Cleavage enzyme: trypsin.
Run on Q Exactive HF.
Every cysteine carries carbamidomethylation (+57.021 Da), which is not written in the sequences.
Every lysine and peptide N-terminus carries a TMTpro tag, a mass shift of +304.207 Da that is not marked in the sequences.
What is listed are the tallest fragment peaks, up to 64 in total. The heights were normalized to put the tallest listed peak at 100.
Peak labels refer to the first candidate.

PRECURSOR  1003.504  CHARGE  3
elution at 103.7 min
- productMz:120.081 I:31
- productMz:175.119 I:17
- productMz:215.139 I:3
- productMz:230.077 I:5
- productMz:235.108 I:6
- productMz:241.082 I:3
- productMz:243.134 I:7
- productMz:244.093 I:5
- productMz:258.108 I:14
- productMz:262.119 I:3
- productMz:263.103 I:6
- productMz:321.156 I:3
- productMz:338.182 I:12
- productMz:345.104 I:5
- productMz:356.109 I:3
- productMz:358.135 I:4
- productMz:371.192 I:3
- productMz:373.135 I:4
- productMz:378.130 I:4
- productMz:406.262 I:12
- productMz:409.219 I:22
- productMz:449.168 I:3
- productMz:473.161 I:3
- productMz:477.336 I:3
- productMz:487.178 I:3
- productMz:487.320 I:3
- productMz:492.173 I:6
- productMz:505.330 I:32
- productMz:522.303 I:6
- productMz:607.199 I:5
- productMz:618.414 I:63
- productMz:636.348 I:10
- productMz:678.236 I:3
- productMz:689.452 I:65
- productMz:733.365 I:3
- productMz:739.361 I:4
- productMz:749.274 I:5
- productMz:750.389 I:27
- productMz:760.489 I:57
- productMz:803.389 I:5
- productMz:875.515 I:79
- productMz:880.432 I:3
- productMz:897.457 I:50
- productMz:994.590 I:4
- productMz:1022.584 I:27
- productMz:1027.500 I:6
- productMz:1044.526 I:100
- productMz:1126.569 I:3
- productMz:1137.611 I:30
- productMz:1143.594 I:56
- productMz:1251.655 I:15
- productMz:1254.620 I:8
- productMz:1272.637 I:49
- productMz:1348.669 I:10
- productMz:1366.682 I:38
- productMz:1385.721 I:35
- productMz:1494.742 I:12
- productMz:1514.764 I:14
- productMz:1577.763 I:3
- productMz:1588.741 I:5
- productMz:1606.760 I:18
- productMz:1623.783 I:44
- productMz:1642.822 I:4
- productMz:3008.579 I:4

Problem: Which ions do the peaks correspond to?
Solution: 175.119 is y1+ +R, 338.182 is y2+ +Y, 409.219 is y3+ +A, 522.303 is y4+ +I, 636.348 is y5+ +N, 750.389 is y6+ +N, 897.457 is y7+ +F, 1044.526 is y8+ +F, 1143.594 is y9+ +V, 1272.637 is y10+ +E, 1385.721 is y11+ +L, 1514.764 is y12+ +E, 1642.822 is y13+ +Q, 406.262 is b1+ +T, 505.330 is b2+ +V, 618.414 is b3+ +I, 689.452 is b4+ +A, 760.489 is b5+ +A, 875.515 is b6+ +D, 1022.584 is b7+ +F, 1137.611 is b8+ +D, 1251.655 is b9+ +N, 1366.682 is b10+ +D, 1494.742 is b11+ +Q, 1623.783 is b12+ +E, 321.156 is y2-NH3+, 733.365 is y6-NH3+, 880.432 is y7-NH3+, 1027.500 is y8-NH3+, 1126.569 is y9-NH3+, 1254.620 is y10-H2O+, 487.320 is b2-H2O+, 1348.669 is b10-H2O+, 1606.760 is b12-NH3+, 477.336 is a2+, 994.590 is a7+, 215.139 is int. EL-CO, 230.077 is int. DN, 235.108 is int. AY, 243.134 is int. EL, 244.093 is int. DQ, 258.108 is int. QE, 262.119 is int. FN, 263.103 is int. DF, 345.104 is int. DND, 358.135 is int. NDQ, 371.192 is int. QEL, 373.135 is int. DQE, 378.130 is int. DFD, 449.168 is int. ADFD, 473.161 is int. DNDQ, 487.178 is int. NDQE, 492.173 is int. DFDN, 120.081 is immonium F

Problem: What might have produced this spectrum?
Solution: TVIAADFDNDQELEVFFNNIAYR (high)

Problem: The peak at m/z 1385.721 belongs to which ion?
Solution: Ion y11+ is the peak at m/z 1385.721: the last 11 residues (LEVFFNNIAYR), charge 1+.

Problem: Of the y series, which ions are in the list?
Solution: y1, y2, y3, y4, y5, y6, y7, y8, y9, y10, y11, y12 and y13.